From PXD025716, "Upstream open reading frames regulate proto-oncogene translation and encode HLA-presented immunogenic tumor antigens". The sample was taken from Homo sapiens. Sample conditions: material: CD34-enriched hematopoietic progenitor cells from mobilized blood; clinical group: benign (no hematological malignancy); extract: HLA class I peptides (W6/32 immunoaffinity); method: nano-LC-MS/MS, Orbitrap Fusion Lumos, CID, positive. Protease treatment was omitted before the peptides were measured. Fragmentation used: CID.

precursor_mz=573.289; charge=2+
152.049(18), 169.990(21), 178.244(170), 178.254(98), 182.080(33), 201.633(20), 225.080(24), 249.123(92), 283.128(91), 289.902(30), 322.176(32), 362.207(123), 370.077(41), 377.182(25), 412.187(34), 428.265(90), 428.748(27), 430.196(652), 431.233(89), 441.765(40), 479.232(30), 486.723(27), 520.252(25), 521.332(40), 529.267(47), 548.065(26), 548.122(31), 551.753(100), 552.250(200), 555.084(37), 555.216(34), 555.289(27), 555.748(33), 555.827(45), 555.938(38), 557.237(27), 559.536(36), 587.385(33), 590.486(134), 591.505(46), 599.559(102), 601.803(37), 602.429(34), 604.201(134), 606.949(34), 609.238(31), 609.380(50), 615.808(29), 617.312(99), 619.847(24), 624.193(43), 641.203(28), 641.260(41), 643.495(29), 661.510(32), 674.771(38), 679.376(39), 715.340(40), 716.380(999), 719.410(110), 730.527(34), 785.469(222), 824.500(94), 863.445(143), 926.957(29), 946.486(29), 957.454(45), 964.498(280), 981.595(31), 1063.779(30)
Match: AVLM(+15.99)WVFTY
Match confidence: very strong
PTMs: oxidation on M4
Formula: C57H80N10O13S
Explained intensity: 47%
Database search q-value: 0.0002
Source protein: Reticulon-4 (RTN4, Q9NQC3)
Position in protein: 1122-1130
Order not shown by the fragments: A1-M4
Peaks accounted for: b6 (716.380), y3 (430.196), b8 (964.498), b7 (863.445), b5 (617.312), internal FT (249.123), y2 (283.128), b4 (431.233), y4 (529.267), y7-H2O (957.454), y5 (715.340), y3-H2O (412.187), y1 (182.080), b8-H2O (946.486)
Apparently also in the isolation window: KIWPLFPVF (2+), giving y3 (362.207), b3 (428.265), y6 (719.410), b6 (785.469), b8 (981.595)